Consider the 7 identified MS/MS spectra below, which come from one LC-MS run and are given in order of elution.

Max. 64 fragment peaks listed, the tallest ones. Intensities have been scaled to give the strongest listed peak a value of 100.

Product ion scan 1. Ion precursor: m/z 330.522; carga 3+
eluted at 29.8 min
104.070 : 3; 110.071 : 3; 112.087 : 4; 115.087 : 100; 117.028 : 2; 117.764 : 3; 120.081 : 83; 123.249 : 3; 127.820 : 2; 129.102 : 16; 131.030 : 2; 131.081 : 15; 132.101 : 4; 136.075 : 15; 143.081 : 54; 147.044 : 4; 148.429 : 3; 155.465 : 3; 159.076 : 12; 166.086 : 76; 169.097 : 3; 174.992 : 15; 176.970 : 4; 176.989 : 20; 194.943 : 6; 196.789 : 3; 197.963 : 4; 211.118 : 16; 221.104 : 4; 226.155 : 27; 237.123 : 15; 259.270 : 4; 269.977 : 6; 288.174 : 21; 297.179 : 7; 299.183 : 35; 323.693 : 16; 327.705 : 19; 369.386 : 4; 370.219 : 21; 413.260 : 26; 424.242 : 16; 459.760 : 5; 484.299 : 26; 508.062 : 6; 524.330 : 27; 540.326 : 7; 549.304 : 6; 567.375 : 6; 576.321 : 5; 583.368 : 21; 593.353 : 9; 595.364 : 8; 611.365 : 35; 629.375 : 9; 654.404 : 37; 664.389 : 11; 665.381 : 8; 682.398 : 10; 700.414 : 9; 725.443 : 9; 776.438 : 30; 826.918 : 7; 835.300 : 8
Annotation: 166.086 [y1+], 237.123 [y2+], 549.304 [y5+], 776.438 [y7+], 424.242 [y8++], 459.760 [y9++], 143.081 [b2+], 115.087 [a2+], 299.183 [int. AAR], 370.219 [int. AAAR], 112.087 [imm(R-NH3)], 120.081 [imm(F)]
Candidates, best first:
#1 AAAARPKSAF	very strong
Matched intensity: 44%; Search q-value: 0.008; Source protein: Melanoma-associated antigen D1 (MAGED1, Q9Y5V3)

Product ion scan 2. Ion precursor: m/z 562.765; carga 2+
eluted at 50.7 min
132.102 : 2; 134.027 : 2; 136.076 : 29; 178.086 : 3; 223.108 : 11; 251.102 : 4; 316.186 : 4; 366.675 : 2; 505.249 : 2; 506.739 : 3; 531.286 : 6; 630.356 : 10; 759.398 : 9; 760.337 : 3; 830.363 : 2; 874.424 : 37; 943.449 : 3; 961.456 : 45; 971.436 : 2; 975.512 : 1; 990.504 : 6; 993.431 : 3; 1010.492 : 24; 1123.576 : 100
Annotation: 132.102 [y1+], 531.286 [y4+], 630.356 [y5+], 759.398 [y6+], 874.424 [y7+], 961.456 [y8+], 251.102 [b2+], 993.431 [b8+], 943.449 [y8-H2O+], 223.108 [a2+], 136.076 [imm(Y)]
Candidates, best first:
#1 YSDEVRNEL	very strong
Matched intensity: 51%; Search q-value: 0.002; Source protein: Vesicle transport through interaction with t-SNAREs homolog 1A (VTI1A, Q96AJ9)

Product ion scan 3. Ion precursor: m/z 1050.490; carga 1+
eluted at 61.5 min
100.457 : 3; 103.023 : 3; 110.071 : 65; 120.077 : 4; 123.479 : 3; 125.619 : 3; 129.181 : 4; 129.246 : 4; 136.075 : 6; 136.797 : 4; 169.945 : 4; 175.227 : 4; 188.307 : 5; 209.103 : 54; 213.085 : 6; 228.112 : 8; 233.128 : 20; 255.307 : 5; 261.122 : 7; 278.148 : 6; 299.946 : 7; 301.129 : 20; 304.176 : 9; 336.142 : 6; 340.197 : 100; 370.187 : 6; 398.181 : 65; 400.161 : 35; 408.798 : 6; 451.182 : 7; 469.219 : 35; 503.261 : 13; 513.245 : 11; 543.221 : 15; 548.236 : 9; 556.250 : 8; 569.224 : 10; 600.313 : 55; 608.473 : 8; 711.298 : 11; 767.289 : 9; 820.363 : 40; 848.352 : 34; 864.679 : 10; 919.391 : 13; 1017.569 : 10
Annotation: 340.197 [y3+], 503.261 [y4+], 600.313 [y5+], 451.182 [b4+], 548.236 [b5+], 711.298 [b6+], 848.352 [b7+], 919.391 [b8+], 820.363 [a7+], 209.103 [int. HA], 213.085 [int. DP], 233.128 [int. PY-CO], 261.122 [int. PY], 301.129 [int. YH], 398.181 [int. PYH], 469.219 [int. PYHA], 110.071 [imm(H)], 136.075 [imm(Y)]
Candidates, best first:
#1 YTADPYHAL	very strong
Matched intensity: 73%; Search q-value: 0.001; Source protein: RNA binding protein fox-1 homolog 2 (RBFOX2, O43251)

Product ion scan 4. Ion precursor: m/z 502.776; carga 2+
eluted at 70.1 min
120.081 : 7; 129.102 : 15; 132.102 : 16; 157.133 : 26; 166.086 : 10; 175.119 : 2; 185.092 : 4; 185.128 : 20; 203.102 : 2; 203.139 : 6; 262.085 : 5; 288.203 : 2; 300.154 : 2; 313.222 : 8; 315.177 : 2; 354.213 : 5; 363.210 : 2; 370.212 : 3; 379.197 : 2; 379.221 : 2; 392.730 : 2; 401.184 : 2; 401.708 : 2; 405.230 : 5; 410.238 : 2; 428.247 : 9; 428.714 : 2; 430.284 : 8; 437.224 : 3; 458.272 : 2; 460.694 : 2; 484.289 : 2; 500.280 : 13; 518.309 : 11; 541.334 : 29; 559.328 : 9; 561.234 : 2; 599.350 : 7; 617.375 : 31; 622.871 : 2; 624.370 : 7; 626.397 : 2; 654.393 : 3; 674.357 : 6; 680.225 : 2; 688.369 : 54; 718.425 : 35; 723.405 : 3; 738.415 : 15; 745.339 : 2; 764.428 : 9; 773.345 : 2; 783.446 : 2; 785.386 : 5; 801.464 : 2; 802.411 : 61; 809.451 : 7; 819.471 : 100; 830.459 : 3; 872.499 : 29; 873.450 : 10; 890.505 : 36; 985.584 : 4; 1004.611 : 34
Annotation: 132.102 [y1+], 203.139 [y2+], 313.222 [b3+], 428.247 [b4+], 541.334 [b5+], 688.369 [b6+], 802.411 [b7+], 401.708 [b7++], 873.450 [b8+], 437.224 [b8++], 185.128 [y2-H2O+], 300.154 [y3-NH3+], 410.238 [b4-H2O+], 624.370 [b6-CH4SO+], 738.415 [b7-CH4SO+], 785.386 [b7-NH3+], 809.451 [b8-CH4SO+], 428.714 [b8-NH3++]
Candidates, best first:
#1 KAIDLM(+15.99)NAL	very strong
Matched intensity: 36%; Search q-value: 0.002; Source protein: Spermatid perinuclear RNA-binding protein (STRBP, Q96SI9)

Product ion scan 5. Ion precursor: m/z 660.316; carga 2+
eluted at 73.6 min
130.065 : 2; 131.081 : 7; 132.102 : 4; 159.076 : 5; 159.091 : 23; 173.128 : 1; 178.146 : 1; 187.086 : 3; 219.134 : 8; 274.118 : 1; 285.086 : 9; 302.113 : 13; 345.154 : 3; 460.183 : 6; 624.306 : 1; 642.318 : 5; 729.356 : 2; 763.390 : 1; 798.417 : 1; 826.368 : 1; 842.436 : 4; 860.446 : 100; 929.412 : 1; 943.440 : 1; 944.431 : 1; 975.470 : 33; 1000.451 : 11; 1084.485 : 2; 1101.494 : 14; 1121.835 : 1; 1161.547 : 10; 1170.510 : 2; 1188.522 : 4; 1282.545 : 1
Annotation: 132.102 [y1+], 219.134 [y2+], 763.390 [y7+], 860.446 [y8+], 975.470 [y9+], 1161.547 [y10+], 159.076 [b2+], 345.154 [b3+], 460.183 [b4+], 929.412 [b8+], 1000.451 [b9+], 1101.494 [b10+], 1188.522 [b11+], 842.436 [y8-H2O+], 1084.485 [b10-NH3+], 1170.510 [b11-H2O+], 131.081 [a2+], 274.118 [int. WD-CO], 302.113 [int. WD], 642.318 [int. PSREAT], 159.091 [imm(W)]
Candidates, best first:
#1 SAWDPSREATSL	very strong
Matched intensity: 90%; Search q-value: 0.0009; Source protein: B-lymphocyte antigen CD19 (CD19, P15391)

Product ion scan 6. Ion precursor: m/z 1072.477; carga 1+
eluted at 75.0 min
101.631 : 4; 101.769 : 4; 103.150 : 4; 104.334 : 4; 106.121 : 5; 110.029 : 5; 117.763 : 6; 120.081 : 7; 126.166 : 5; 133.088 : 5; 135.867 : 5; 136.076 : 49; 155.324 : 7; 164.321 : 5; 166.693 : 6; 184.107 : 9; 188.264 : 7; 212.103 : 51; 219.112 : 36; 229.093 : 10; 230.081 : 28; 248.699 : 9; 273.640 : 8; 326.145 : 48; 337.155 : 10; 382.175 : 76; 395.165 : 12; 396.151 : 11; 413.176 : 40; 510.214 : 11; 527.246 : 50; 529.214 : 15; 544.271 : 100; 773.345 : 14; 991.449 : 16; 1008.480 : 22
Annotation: 544.271 [y5+], 219.112 [b2+], 382.175 [b3+], 529.214 [b4+], 527.246 [y5-NH3+], 1008.480 [precursor-CH4SO+], 184.107 [int. PN-CO], 212.103 [int. PN], 229.093 [int. NN], 326.145 [int. PNN], 413.176 [int. PNNS], 120.081 [imm(F)], 136.076 [imm(Y)]
Candidates, best first:
#1 FAYM(+15.99)PNNSL	strong
Matched intensity: 73%; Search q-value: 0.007; Source protein: Transmembrane protein 214 (TMEM214, Q6NUQ4)

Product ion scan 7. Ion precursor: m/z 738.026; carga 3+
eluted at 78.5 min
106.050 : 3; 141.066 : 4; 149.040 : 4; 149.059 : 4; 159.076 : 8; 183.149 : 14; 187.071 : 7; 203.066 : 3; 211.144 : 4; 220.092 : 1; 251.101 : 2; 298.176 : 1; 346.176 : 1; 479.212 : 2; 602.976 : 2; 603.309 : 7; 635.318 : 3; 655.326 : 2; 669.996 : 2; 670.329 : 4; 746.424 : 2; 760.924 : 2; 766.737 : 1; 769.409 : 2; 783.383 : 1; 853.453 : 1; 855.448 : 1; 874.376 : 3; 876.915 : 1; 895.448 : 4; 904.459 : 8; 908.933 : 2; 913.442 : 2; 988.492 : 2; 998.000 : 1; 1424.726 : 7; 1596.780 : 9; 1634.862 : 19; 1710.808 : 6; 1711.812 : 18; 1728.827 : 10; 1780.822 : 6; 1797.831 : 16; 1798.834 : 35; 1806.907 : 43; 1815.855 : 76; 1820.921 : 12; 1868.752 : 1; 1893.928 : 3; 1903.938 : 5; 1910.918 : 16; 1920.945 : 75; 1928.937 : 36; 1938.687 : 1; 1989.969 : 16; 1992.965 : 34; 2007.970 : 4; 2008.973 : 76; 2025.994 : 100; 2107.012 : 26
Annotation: 106.050 [y1+], 220.092 [y2+], 783.383 [y14++], 1728.827 [y15+], 1815.855 [y16+], 1928.937 [y17+], 2025.994 [y18+], 187.071 [b2+], 853.453 [b15++], 1820.921 [b16+], 1992.965 [b18+], 2107.012 [b19+], 203.066 [y2-NH3+], 1710.808 [y15-H2O+], 1711.812 [y15-NH3+], 1797.831 [y16-H2O+], 1798.834 [y16-NH3+], 1910.918 [y17-H2O+], 2007.970 [y18-H2O+], 2008.973 [y18-NH3+], 159.076 [a2+], 183.149 [int. PL-CO], 211.144 [int. PL], 251.101 [int. SY], 298.176 [int. PLS]
Candidates, best first:
#1 GEPLSYTRFSLARQVDGDNS	very strong
Matched intensity: 67%; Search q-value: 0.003; Source protein: Transferrin receptor protein 1 (TFRC, P02786)

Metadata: Taxonomy: Homo sapiens. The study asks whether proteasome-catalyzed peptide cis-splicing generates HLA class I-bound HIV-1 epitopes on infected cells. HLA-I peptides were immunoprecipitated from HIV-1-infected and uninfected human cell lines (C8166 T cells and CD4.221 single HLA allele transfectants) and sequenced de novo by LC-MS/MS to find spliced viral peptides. Experimental condition: strain: CD4.221 HLA-C*03:03 transfectant; material: B cell line cells; treatment: HIV-1 NL4-3 infection; extract: HLA class I-bound peptides (W6/32 immunoprecipitation). Note that the peptides were measured with no protease digestion. Instrument used: Orbitrap Fusion Lumos.